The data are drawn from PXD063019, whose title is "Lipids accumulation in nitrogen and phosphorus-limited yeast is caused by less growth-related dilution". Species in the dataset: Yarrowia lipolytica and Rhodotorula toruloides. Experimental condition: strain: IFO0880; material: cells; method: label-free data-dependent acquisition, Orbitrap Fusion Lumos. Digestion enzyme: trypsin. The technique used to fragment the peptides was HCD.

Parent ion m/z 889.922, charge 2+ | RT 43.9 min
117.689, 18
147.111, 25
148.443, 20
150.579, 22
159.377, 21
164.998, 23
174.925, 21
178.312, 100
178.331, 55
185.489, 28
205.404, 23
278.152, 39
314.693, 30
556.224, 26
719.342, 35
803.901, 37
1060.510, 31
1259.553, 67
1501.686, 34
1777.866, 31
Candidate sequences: {"GDYQRVPVNDDIEMK": "probable"}
Modifications: none | Formula: C75H119N21O27S | Calculated mass: 1777.8305 Da | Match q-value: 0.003 | Stretches of unproven order: G1-D2, Y3-V6, P7-D11, I12-E13
Ion assignments: b11 = 1259.553 | y2 = 278.152 | y13 2+ = 803.901 | b6 = 719.342 | b13 = 1501.686 | y9 = 1060.510 | y1 = 147.111